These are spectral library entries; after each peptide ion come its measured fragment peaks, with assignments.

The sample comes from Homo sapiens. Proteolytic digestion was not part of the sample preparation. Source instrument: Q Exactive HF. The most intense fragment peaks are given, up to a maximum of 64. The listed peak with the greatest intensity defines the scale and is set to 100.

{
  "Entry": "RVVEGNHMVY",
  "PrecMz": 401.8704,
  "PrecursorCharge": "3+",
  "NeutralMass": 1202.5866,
  "Mz": [84.045, 84.082, 86.097, 102.056, 103.040, 104.053, 110.072, 119.050, 120.081, 123.045, 129.103, 130.087, 132.102, 136.076, 147.044, 147.113, 156.077, 165.055, 166.087, 177.088, 179.104, 182.082, 208.864, 235.120, 256.178, 288.203, 326.523, 332.198, 355.245, 371.222, 374.199, 399.733, 421.747, 451.238, 457.265, 471.264, 487.362, 499.769, 507.789, 512.781, 514.770, 521.786, 549.283, 558.288, 577.405, 636.386, 655.354, 764.417, 773.438, 774.399, 784.475, 792.412, 852.487, 870.486, 895.460, 909.492, 923.452, 926.518, 929.463, 994.580, 1000.535, 1011.606, 1039.598, 1087.569],
  "ab": [7, 10, 21, 6, 3, 12, 35, 3, 59, 3, 13, 2, 4, 36, 3, 3, 3, 25, 20, 6, 4, 30, 3, 4, 4, 5, 4, 4, 5, 12, 4, 3, 4, 3, 5, 9, 3, 5, 16, 12, 8, 6, 3, 4, 11, 9, 43, 49, 10, 2, 7, 100, 5, 35, 7, 5, 7, 10, 18, 5, 17, 6, 3, 6],
  "ion": ["imm(E-H2O)", "", "", "imm(E)", "", "imm(M)", "imm(H)", "", "", "", "", "", "", "imm(Y)", "", "", "", "", "", "", "", "y1", "", "", "b2", "", "", "", "b3", "", "", "", "", "", "", "", "", "", "", "", "", "", "", "", "", "", "b6", "a7", "", "b7-H2O", "", "b7", "", "", "a8", "", "b8", "", "", "", "", "", "", ""]
}
Estimated confidence: 99%

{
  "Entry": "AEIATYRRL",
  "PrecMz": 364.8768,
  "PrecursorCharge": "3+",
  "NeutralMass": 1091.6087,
  "Mz": [84.045, 84.082, 86.097, 102.056, 110.072, 116.071, 120.081, 129.103, 132.102, 136.076, 155.082, 157.134, 166.087, 173.092, 173.129, 177.102, 185.129, 189.087, 197.129, 201.087, 201.123, 209.613, 215.139, 267.134, 293.149, 336.664, 368.216, 381.225, 390.731, 432.721, 438.710, 447.273, 511.795, 533.284, 590.342, 666.367, 672.323, 691.389, 708.417, 762.426, 779.454, 848.510, 874.515, 890.485, 892.537, 908.495, 935.509, 1003.569, 1021.579, 1057.578],
  "ab": [2, 1, 22, 11, 1, 1, 3, 3, 1, 2, 9, 3, 1, 24, 1, 1, 3, 1, 2, 10, 2, 1, 3, 1, 1, 1, 2, 2, 1, 1, 1, 1, 2, 1, 3, 9, 2, 8, 4, 10, 84, 2, 2, 9, 100, 20, 2, 15, 43, 3],
  "ion": ["imm(E-H2O)", "", "imm(L/I)", "imm(E)", "", "", "", "", "y1", "imm(Y)", "", "internal-IA-CO", "", "a2", "", "", "internal-IA", "", "", "b2", "", "", "", "", "", "", "", "y6-H2O^2", "", "", "", "", "", "", "y4-NH3", "", "", "y5-NH3", "y5", "y6-NH3", "y6", "", "", "", "y7", "", "", "y8-H2O", "y8", ""]
}
Estimated confidence: 99%